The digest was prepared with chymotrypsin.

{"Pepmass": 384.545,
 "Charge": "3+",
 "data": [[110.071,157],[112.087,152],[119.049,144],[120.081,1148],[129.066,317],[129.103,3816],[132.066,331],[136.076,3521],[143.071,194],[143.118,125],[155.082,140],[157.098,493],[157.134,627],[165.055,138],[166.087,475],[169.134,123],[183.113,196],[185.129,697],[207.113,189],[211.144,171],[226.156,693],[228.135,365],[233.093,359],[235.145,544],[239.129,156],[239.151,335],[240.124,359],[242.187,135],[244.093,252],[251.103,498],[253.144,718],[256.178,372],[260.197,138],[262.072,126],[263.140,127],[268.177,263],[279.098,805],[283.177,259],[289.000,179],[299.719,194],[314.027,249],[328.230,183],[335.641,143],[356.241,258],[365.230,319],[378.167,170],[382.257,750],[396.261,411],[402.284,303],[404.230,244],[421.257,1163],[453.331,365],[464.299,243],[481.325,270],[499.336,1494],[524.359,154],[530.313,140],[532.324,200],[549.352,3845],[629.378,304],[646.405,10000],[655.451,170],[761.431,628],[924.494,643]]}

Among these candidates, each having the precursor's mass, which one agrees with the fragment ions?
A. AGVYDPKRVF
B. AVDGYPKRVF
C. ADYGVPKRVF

Answer: A

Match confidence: confident
Ion assignments: y5 = 646.405, y4 = 549.352, int(GV-28) = 129.103, imm. Y = 136.076, y3 = 421.257, imm. F = 120.081, int(YD) = 279.098, int(PKR) = 382.257, int(PK) = 226.156, y7 = 924.494, y6 = 761.431, int(VY-28) = 235.145, int(YD-28) = 251.103, int(GV) = 157.098, y1 = 166.087, int(RV) = 256.178, b3 = 228.135, b2 = 129.066, y5-17 = 629.378, int(PKRV) = 481.325, y3-17 = 404.230, y4-17 = 532.324, int(VYD) = 378.167, imm. R-17 = 112.087, int(VY) = 263.140